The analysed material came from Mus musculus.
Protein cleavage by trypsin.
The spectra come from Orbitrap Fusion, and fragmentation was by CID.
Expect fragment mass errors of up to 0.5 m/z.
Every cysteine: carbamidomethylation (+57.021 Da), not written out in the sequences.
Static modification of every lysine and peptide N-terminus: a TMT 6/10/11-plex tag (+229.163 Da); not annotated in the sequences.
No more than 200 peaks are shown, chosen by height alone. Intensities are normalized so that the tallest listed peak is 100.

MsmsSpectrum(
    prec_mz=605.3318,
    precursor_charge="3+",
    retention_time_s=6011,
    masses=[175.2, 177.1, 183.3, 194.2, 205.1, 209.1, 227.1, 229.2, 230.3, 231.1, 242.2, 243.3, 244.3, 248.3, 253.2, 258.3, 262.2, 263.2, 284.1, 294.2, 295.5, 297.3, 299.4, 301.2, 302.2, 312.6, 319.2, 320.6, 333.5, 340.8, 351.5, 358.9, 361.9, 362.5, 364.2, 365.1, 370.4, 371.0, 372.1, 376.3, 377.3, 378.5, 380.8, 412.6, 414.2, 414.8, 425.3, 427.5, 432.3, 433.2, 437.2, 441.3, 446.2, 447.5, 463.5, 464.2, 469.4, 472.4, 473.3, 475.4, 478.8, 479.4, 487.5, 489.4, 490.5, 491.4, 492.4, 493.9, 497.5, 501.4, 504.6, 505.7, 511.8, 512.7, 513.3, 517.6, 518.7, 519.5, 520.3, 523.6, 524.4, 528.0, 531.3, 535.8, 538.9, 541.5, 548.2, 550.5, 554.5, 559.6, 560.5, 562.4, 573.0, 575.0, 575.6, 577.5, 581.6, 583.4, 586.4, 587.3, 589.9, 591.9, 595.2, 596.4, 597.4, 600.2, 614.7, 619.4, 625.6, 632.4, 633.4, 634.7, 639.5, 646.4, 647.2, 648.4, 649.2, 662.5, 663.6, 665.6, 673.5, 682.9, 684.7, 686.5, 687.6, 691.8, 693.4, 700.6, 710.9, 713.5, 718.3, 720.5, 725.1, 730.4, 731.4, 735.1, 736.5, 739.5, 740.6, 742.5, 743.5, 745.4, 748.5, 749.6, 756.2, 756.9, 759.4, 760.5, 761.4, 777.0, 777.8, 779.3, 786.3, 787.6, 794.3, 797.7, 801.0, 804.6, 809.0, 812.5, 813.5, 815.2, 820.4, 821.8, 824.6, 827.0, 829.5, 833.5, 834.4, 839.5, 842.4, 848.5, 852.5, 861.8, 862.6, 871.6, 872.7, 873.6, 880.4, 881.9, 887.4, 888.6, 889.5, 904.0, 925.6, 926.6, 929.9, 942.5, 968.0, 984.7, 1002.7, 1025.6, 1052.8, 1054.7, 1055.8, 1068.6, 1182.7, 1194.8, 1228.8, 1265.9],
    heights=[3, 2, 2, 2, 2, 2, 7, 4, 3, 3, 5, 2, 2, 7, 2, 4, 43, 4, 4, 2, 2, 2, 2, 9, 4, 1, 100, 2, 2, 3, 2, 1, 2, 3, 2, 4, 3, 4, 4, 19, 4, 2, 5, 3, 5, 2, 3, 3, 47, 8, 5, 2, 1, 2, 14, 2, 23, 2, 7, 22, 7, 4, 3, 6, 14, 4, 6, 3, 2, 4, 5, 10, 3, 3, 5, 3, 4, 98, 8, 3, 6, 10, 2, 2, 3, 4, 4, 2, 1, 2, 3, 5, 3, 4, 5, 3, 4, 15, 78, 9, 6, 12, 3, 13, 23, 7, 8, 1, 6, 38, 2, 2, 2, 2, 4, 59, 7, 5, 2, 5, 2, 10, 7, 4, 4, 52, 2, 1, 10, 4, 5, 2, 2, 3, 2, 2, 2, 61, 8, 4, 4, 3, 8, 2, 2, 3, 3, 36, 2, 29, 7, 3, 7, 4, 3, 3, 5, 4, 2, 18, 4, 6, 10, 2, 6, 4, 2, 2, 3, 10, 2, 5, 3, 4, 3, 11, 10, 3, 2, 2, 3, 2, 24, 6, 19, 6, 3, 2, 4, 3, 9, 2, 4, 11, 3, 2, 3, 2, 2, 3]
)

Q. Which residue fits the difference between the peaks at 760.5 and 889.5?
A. The spacing of 129.0 matches glutamate (E), whose residue mass is 129.0.

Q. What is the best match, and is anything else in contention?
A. ENIPELEQLSIGSR
Conf.: 0.99

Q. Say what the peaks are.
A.
m/z 175.2: y1
m/z 262.2: y2
m/z 301.2: y3-H2O
m/z 319.2: y3
m/z 432.3: y4
m/z 433.2: y4 iso1
m/z 463.5: b6++
m/z 473.3: b2
m/z 519.5: y5
m/z 520.3: y5 iso1
m/z 528.0: b7++
m/z 586.4: b3
m/z 587.3: b3 iso1
m/z 591.9: b8++
m/z 632.4: y6
m/z 633.4: y6 iso1
m/z 648.4: b9++
m/z 682.9: b10-H2O++
m/z 691.8: b10++
m/z 739.5: b11-H2O++
m/z 760.5: y7
m/z 761.4: y7 iso1
m/z 777.0: b12++
m/z 812.5: b5
m/z 813.5: b5 iso1
m/z 820.4: b13++
m/z 889.5: y8
m/z 925.6: b6
m/z 926.6: b6 iso1
m/z 1002.7: y9
m/z 1054.7: b7
m/z 1055.8: b7 iso1
m/z 1182.7: b8

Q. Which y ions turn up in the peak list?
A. y1, y2, y3, y4, y5, y6, y7, y8 and y9.

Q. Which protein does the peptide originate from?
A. Protein prune homolog 2 (Prune2, Q52KR3), residues 2551 to 2564.

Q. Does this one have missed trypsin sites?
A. None.